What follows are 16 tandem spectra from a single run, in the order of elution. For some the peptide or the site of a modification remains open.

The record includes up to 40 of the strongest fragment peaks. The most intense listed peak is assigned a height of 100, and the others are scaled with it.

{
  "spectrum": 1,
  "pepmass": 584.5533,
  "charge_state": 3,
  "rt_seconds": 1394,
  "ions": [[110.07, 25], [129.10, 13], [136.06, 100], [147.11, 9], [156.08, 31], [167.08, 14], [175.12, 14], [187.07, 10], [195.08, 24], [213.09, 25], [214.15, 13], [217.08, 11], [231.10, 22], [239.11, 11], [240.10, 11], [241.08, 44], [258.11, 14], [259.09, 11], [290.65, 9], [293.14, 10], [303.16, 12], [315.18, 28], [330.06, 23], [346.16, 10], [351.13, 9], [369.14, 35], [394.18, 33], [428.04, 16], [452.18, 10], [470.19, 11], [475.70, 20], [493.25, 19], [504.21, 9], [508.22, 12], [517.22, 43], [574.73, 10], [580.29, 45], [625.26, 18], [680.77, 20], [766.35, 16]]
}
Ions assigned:
y1+ +H	156.08
y2+ +H	293.14
y3+ +T	394.18
y4+ +V	493.25
y5+ +S	580.29
y5++	290.65
y7+ +GE	766.35
b2+ +EE	259.09
y6-H2O++	346.16
y9-H3PO4++	475.70
b2-H2O+	241.08
b3-H2O+	369.14
b4-H2O+	470.19
a2+	231.10
internal GE	187.07
internal TD	217.08
internal TH	239.11
internal EQ-H2O	240.10
internal EQ	258.11
Imm-H	110.07
Top hit: EEQTDTS(+79.97)DGESVTHH - 90%
Modifications: phosphorylation on S7
Protein's organism: Homo sapiens
Peptide ends: one end was not made by the enzyme
Order not fixed by the main ion series: Q3-D8, G9-E10

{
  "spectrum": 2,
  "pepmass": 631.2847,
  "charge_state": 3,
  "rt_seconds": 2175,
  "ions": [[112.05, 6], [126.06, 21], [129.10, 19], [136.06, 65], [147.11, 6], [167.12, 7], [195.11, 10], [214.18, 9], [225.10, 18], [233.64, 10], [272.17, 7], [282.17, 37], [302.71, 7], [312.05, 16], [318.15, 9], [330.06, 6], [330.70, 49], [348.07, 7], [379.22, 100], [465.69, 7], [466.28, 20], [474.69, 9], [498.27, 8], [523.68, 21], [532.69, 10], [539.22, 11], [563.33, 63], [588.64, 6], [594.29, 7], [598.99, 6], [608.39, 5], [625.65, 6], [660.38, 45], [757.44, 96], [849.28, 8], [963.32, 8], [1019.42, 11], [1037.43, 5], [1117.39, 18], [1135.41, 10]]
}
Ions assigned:
y2+ +PR	272.17
y4+ +PP	466.28
y4++	233.64
y5+ +P	563.33
y5++	282.17
y6+ +P	660.38
y6++	330.70
y7+ +P	757.44
y7++	379.22
b2+ +SH	225.10
b8+	849.28
b9+ +N	963.32
b10++ +T	532.69
b11+ +A	1135.41
b6-H3PO4+	539.22
b10-H2O++	523.68
b11-H3PO4+	1037.43
b11-H2O+	1117.39
internal PP-CO	167.12
internal PP	195.11
Top hit: SHSGTS(+79.97)PDNTAPPPPPPR - 65%; alternatively SHS(+79.97)GTSPDNTAPPPPPPR - 15%; alternatively SHSGT(+79.97)SPDNTAPPPPPPR - 15%
Same sequence; the site is what is uncertain.
Protein's organism: Homo sapiens

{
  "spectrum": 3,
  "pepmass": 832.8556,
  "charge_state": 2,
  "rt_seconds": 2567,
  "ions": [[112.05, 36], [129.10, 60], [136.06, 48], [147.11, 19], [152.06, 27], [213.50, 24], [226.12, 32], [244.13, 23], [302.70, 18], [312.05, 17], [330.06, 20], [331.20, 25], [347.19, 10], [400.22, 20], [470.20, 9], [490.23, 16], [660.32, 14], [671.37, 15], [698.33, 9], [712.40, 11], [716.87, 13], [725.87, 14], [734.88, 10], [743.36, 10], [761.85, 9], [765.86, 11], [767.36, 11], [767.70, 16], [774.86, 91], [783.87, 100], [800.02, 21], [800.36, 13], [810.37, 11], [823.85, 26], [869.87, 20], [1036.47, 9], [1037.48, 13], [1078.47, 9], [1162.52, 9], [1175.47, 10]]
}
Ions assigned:
y1+ +K	147.11
y3+ +AE	347.19
y6+ +PLN	671.37
y9+ +PTS(+79.97)	1036.47
y1-H2O+	129.10
y11-H3PO4+	1162.52
precursor-NH3++	823.85
y9+ 13C	1037.48
Top hit: KSSTGS(+79.97)PTS(+79.97)PLNAEK with an M+1 precursor - 60%; alternatively KSSTGS(+79.97)PT(+79.97)SPLNAEK with an M+1 precursor - 5%; alternatively KSS(+79.97)TGSPTS(+79.97)PLNAEK with an M+1 precursor - 5%
Same sequence; the site is what is uncertain.

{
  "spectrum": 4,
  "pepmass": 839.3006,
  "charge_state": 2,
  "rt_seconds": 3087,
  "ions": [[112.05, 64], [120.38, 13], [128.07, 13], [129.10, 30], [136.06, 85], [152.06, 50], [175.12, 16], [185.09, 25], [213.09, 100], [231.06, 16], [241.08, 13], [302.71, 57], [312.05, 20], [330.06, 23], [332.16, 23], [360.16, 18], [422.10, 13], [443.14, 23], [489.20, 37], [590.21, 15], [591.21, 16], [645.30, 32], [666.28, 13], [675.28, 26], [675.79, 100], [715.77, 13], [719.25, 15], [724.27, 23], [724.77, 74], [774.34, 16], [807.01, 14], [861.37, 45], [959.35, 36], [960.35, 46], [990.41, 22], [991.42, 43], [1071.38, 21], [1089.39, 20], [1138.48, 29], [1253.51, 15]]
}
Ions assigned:
y1+ +R	175.12
y8+	959.35
y12++	724.27
b2+ +DD	231.06
b4+ +PD	443.14
b5+ +F	590.21
b6+ +E	719.25
y6-H3PO4+	645.30
y7-H3PO4+	774.34
y8-H3PO4+	861.37
y9-H3PO4+	990.41
y12-H3PO4++	675.28
internal PDF	360.16
internal PDFE	489.20
Top hit: DDPDFESEGS(+79.97)DTQR - 60%; alternatively DDPDFESEGSDT(+79.97)QR - 30%
Same sequence; the site is what is uncertain.
Protein's organism: Homo sapiens

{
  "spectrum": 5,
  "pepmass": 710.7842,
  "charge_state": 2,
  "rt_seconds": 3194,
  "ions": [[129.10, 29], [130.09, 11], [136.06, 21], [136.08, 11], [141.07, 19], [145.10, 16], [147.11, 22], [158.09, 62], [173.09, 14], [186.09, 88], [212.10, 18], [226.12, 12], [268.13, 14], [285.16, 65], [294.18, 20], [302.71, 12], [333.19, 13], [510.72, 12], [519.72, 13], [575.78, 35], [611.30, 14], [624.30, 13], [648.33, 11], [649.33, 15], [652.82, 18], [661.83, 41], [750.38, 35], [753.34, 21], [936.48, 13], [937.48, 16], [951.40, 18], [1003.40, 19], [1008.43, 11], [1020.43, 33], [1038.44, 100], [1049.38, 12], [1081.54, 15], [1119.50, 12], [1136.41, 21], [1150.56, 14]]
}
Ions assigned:
y1+ +K	147.11
y2+ +F	294.18
y5+ +TND	624.30
y6+ +E	753.34
y8+ +S(+79.97)E	1049.38
y9+ +S	1136.41
b2+ +NA	186.09
b3+ +V	285.16
y1-H2O+	129.10
y1-NH3+	130.09
y8-H3PO4+	951.40
y9-H3PO4+	1038.44
y9-H3PO4++	519.72
b3-NH3+	268.13
a2+	158.09
Top hit: NAVSS(+79.97)EETNDFK - 98%
Modifications: phosphorylation on S5
Protein's organism: Homo sapiens
Peptide ends: one end was not made by the enzyme
Order not fixed by the main ion series: N1-A2, S5-E6, T8-D10

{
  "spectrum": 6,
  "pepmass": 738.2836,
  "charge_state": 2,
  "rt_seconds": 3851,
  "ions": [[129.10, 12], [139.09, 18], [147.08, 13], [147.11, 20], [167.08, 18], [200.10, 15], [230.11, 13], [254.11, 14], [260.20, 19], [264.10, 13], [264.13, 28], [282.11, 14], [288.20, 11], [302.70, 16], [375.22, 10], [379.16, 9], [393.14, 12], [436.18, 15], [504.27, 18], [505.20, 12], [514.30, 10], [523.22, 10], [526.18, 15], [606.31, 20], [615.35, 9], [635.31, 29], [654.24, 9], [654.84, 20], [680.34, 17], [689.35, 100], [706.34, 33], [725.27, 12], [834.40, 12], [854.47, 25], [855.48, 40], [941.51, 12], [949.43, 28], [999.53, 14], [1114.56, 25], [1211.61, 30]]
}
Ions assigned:
y1+ +K	147.11
y2+ +I	260.20
y3+ +D	375.22
y4+ +E	504.27
y5+ +M	635.31
y6+ +A	706.34
y7+ +Q	834.40
y8+ +D	949.43
y1-H2O+	129.10
Top hit: ES(+79.97)TEDQAMEDIK - 55%; alternatively EST(+79.97)EDQAMEDIK - 45%
Same sequence; the site is what is uncertain.
Protein's organism: Bos taurus

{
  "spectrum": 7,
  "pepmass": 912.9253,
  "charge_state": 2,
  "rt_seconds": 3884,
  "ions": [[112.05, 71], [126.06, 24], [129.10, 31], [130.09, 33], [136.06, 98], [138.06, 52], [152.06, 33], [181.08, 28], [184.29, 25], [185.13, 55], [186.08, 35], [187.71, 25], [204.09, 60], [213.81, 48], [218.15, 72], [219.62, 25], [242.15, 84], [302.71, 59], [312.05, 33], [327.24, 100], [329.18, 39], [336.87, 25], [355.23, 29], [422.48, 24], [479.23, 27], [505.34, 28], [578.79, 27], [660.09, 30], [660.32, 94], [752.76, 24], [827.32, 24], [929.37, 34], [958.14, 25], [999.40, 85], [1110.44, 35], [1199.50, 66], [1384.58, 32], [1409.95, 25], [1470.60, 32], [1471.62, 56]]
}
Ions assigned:
y2+ +AK	218.15
y6+	660.32
y7+ +S(+79.97)	827.32
y9+ +AT	999.40
y14+	1470.60
b2+ +IA	185.13
b3+ +G	242.15
b4+ +I	355.23
y1-H2O+	129.10
y1-NH3+	130.09
y3-H2O+	329.18
y10-NH3+	1110.44
a4+	327.24
y14+ 13C	1471.62
Top hit: IAGISNAAQATS(+79.97)PTDEAK - 90%
Modifications: phosphorylation on S12
Protein's organism: Homo sapiens
Peptide ends: one end was not made by the enzyme
Order not fixed by the main ion series: I1-A2, S5-Q9, A10-T11, P13-E16, A17-K18

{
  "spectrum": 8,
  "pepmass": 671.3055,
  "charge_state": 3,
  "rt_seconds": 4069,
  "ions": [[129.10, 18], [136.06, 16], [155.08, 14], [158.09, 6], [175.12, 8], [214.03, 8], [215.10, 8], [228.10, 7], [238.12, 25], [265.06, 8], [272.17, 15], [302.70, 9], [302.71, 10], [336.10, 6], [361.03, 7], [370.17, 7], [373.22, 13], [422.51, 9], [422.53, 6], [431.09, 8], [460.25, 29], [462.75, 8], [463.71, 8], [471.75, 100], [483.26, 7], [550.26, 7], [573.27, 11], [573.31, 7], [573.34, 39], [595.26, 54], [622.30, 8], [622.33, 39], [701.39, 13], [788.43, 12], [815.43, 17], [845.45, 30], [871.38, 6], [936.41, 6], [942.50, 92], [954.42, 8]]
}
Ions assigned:
y1+ +R	175.12
y2+ +P	272.17
y3+ +T	373.22
y4+ +S	460.25
y5+ +L	573.34
y6+ +Q	701.39
y7+ +S	788.43
y8+ +G	845.45
y9+ +P	942.50
y9++	471.75
b2+ +S(+79.97)P	265.06
b3+ +A	336.10
y1-NH3+	158.09
y9-H2O++	462.75
b3-H3PO4+	238.12
b10-H3PO4+	871.38
internal PG	155.08
internal VN(+0.98)	215.10
internal PGSQ	370.17
internal PGSQL	483.26
Top hit: S(+79.97)PASTSSVN(+0.98)GTPGSQLSTPR - 90%
Modifications: phosphorylation on S1 and deamidation on N9
Protein's organism: Homo sapiens
Order not fixed by the main ion series: S1-P2, S4-T11

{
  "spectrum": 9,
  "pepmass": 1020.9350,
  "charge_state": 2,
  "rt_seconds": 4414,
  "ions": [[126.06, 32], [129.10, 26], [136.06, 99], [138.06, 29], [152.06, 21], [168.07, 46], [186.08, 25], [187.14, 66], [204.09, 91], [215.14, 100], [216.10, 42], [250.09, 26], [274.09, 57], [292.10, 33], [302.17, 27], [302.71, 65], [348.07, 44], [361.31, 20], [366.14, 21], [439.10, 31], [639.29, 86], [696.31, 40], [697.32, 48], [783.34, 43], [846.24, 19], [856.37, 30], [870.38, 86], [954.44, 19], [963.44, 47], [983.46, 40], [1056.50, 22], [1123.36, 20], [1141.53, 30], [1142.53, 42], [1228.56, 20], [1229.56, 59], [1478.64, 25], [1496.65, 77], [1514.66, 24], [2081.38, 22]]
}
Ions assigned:
y6+	639.29
y7+ +G	696.31
y8+ +S	783.34
y9+ +S	870.38
y10+ +L	983.46
y12+ +GT	1141.53
y13+ +S	1228.56
b2+ +TL	215.14
b3+ +S	302.17
a2+	187.14
y12+ 13C	1142.53
Top hit: TLSQS(+79.97)SESGTLSSGPPGHTM - 65%; alternatively TLSQSS(+79.97)ESGTLSSGPPGHTM - 20%
Same sequence; the site is what is uncertain.
Protein's organism: Homo sapiens

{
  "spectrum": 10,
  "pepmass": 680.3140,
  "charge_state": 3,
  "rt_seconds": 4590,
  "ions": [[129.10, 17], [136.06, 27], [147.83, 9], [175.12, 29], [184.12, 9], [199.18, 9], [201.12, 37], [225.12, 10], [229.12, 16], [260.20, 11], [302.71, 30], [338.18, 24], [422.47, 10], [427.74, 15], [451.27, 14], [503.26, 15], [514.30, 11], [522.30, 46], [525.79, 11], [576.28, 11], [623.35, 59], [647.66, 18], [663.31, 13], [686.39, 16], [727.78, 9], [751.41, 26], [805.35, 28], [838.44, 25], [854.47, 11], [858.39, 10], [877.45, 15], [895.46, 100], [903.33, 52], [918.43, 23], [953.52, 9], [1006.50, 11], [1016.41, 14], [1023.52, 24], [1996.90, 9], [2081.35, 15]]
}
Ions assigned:
y1+ +R	175.12
y2+ +Y	338.18
y3+ +L	451.27
y4+ +A	522.30
y5+ +T	623.35
y6+ +Q	751.41
y7+ +S	838.44
y8+ +G	895.46
y9+ +Q	1023.52
b8+	903.33
b9+ +L	1016.41
y8-H2O+	877.45
y9-NH3+	1006.50
y9-H2O++	503.26
b8-H3PO4+	805.35
b9-H3PO4+	918.43
precursor-H3PO4+++	647.66
internal VE-CO	201.12
internal VE	229.12
Top hit: SPN(+0.98)HGT(+79.97)VELQGSQTALYR - 90%
Modifications: deamidation on N3 and phosphorylation on T6
Protein's organism: Homo sapiens
Order not fixed by the main ion series: S1-E8

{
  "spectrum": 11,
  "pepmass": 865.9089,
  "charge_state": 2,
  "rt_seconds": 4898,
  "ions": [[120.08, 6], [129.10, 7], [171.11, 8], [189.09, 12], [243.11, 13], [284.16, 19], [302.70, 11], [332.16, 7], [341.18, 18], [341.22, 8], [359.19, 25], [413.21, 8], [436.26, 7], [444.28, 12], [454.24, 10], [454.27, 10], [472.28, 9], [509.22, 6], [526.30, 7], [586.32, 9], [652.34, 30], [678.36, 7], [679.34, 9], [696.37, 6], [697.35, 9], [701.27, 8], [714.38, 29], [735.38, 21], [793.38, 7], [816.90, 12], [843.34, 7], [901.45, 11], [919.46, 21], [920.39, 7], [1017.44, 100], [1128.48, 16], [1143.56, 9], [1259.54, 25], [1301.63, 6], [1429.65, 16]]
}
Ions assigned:
y5+	454.24
y7+ +PT	652.34
y9+ +ST(+79.97)	920.39
y10+ +P	1017.44
y10++	509.22
y12+ +NQ	1259.54
y14+ +GL	1429.65
b2+ +ST	189.09
b4+ +IG	359.19
b5+ +L	472.28
b6+ +N	586.32
b7+ +Q	714.38
y8-H3PO4+	735.38
y10-H3PO4+	919.46
y11-NH3+	1128.48
b3-H2O+	284.16
b4-H2O+	341.18
b5-H2O+	454.27
b7-H2O+	696.37
b7-NH3+	697.35
a5+	444.28
internal IG	171.11
internal NQ	243.11
internal GLNQ	413.21
internal PST(+79.97)PTH	701.27
Top hit: STIGLNQPST(+79.97)PTHAAGV - 95%
Modifications: phosphorylation on T10
Protein's organism: Homo sapiens
Peptide ends: one end was not made by the enzyme
Order not fixed by the main ion series: S1-T2, S9-T10, P11-T12, H13-V17

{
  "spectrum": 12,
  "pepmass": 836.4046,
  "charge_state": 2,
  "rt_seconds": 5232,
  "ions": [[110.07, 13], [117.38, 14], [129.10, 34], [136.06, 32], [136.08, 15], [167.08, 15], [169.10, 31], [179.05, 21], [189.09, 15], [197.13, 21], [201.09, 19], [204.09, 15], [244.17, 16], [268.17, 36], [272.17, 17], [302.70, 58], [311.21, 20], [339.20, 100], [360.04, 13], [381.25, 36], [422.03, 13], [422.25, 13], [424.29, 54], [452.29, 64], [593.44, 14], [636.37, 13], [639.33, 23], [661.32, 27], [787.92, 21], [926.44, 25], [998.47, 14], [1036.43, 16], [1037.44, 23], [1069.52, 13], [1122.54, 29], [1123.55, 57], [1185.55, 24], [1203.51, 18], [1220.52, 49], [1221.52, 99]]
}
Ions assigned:
y7+	661.32
y10+ +PPT(+79.97)	1036.43
y12+ +PS	1220.52
b2+ +AP	169.10
b3+ +V	268.17
b4+ +A	339.20
b5+ +L	452.29
b7+ +PS	636.37
y1-H2O+	129.10
y12-H3PO4+	1122.54
a4+	311.21
a5+	424.29
internal PVAL	381.25
Top hit: APVALPSPPT(+79.97)PSDGGTK - 85%
Modifications: phosphorylation on T10
Protein's organism: Homo sapiens
Peptide ends: one end was not made by the enzyme
Order not fixed by the main ion series: A1-P2, P6-S7, P8-T10, P11-K17

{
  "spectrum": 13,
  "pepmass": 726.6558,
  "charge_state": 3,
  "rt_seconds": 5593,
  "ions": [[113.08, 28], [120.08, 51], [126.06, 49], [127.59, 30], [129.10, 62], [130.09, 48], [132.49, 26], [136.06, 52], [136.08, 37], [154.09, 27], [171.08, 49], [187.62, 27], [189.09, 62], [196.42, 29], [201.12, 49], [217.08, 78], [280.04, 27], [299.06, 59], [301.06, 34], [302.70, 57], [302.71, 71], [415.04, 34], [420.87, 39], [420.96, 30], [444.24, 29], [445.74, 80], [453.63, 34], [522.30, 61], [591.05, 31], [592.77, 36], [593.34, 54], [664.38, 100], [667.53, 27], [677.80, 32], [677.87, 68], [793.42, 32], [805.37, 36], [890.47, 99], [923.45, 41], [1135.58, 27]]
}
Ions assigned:
y4+	522.30
y5+ +A	593.34
y6+ +A	664.38
y7+ +E	793.42
y8+ +P	890.47
y8++	445.74
b2+ +SE	217.08
a2+	189.09
Imm-F	120.08
Top hit: SEPS(+79.97)HLNGPSSDPEAAFLSR - 50%; alternatively SEPSHLNGPS(+79.97)SDPEAAFLSR - 25%; alternatively SEPSHLNGPSS(+79.97)DPEAAFLSR - 10%
Same sequence; the site is what is uncertain.
Protein's organism: Homo sapiens

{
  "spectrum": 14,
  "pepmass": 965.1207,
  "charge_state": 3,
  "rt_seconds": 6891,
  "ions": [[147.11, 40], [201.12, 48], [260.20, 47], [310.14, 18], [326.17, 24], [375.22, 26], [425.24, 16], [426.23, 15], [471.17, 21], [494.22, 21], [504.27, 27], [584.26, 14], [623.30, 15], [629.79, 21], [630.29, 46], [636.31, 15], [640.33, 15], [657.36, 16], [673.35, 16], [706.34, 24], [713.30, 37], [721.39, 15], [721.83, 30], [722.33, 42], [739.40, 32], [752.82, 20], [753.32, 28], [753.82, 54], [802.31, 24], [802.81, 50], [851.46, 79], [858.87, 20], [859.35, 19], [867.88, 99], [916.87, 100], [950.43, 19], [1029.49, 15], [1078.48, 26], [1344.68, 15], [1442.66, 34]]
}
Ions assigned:
y1+ +K	147.11
y7+	657.36
y9+ +PP	851.46
y9++	426.23
y12++ +PET(+79.97)	629.79
y14+ +PS	1442.66
y14++	721.83
b2+ +SL	201.12
b6+	640.33
b7+ +V	739.40
y14-H3PO4+	1344.68
b6-NH3+	623.30
b7-H2O+	721.39
internal PDL	326.17
internal PDLV	425.24
internal PDEE	471.17
internal PDEEI	584.26
internal PDEEIE	713.30
y14++ 13C	722.33
Top hit: SLNPDLVPDEEIEPSPET(+79.97)PPPPASSAK - 75%; alternatively SLNPDLVPDEEIEPS(+79.97)PETPPPPASSAK - 15%
Same sequence; the site is what is uncertain.
Protein's organism: Homo sapiens

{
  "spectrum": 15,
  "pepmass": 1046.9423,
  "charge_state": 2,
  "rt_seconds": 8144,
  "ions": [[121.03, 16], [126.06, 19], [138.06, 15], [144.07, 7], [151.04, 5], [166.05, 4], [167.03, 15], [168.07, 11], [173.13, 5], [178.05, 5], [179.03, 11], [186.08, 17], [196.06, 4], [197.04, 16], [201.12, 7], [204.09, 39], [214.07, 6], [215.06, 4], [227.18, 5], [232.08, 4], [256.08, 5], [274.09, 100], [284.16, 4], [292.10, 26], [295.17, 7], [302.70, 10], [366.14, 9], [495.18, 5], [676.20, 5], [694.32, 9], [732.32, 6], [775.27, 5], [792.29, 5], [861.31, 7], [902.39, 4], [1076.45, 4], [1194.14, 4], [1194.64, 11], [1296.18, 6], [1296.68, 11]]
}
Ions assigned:
y2+ +LY	295.17
b7+	792.29
b6-NH3+	676.20
b7-H3PO4+	694.32
b7-NH3+	775.27
b8-H2O+	861.31
Top hit: QGS(+79.97)PDQVSPVSEMTSTSLY - 60%

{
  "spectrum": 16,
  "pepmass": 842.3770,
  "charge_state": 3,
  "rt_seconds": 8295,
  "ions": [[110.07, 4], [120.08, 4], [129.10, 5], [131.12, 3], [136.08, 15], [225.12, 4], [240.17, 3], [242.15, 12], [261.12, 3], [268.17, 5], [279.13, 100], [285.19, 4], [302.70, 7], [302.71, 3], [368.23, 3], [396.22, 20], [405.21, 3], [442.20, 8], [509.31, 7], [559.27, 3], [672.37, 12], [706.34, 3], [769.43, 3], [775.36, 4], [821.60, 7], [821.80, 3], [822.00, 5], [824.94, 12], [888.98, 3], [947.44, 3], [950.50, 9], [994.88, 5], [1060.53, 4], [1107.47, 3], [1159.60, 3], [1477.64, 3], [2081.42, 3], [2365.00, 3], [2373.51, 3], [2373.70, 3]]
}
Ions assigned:
y2+ +PY	279.13
y3+ +Y	442.20
y8+	950.50
b2+ +LQ	242.15
b5+ +STE	559.27
b6+ +F	706.34
y2-H2O+	261.12
b2-NH3+	225.12
b7-H2O+	775.36
b15-H3PO4+	1477.64
internal PGL	268.17
internal PGLQ	396.22
internal QIY	405.21
internal PGLQI	509.31
internal PGLQIY	672.37
Imm-F	120.08
Imm-Y	136.08
Top hit: LQSTEFSPSGSETGS(+79.97)PGLQIYPY - 35%; alternatively LQSTEFS(+79.97)PSGSETGSPGLQIYPY - 35%; alternatively LQSTEFSPSGS(+79.97)ETGSPGLQIYPY - 10%; alternatively LQSTEFSPS(+79.97)GSETGSPGLQIYPY - 5%
Same sequence; the site is what is uncertain.
Protein's organism: Homo sapiens

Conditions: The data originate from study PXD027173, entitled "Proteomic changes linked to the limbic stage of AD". The sample material stems from Homo sapiens. Postmortem brain regions affected in the limbic stage of Alzheimer's disease (Braak III-IV) were compared with control brains by global proteomics, acetylation stoichiometry and phosphoproteomics. The regions are total hippocampus, CA1, entorhinal cortex and perirhinal cortex. Only 7 runs are deposited here, all from Alzheimer's disease tissue, mostly phosphoproteome runs. Recorded for this sample: material: brain tissue, hippocampal formation; clinical group: Alzheimer's disease (Braak stage III-IV); extract: Fe(III)-IMAC phosphopeptide enrichment. The protease here was trypsin. Instrument: Q Exactive HF; fragmentation: HCD.